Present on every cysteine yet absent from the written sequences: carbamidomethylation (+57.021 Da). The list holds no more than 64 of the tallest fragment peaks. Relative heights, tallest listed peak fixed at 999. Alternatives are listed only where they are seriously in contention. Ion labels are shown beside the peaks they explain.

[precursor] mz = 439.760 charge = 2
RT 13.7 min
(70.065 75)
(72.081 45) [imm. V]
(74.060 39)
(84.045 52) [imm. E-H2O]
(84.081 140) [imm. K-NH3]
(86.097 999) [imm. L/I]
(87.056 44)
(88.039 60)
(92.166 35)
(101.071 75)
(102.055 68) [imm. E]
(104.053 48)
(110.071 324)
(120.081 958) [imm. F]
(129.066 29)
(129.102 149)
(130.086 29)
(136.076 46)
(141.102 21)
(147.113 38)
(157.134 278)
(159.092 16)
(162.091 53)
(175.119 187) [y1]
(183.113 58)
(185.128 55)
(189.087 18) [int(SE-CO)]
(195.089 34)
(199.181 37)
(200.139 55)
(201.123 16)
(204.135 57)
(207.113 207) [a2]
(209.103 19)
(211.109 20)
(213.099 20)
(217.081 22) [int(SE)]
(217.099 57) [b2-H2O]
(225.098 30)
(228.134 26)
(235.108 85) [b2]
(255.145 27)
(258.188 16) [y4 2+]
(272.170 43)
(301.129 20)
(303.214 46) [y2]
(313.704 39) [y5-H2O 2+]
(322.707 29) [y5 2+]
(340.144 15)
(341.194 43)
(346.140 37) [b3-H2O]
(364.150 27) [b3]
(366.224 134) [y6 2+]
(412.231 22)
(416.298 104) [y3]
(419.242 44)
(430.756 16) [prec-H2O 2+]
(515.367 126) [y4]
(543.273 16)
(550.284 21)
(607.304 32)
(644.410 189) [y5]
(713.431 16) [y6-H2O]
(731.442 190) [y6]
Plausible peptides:
  FSEVLKR	0.99
PTMs: none
Formula: C40H67N11O11
Calculated mass: 877.5022 Da
Protein match: Creatine kinase B-type (Ckb, Q04447)
Order not shown by the fragments: none

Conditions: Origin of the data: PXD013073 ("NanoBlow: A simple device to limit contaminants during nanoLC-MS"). The analysed material came from Mus musculus. The sample: material: brain tryptic digest; dose: 500 ng peptide injected. The proteins were cleaved with trypsin. Mass spectrometer: Q Exactive. Fragmentation method: HCD.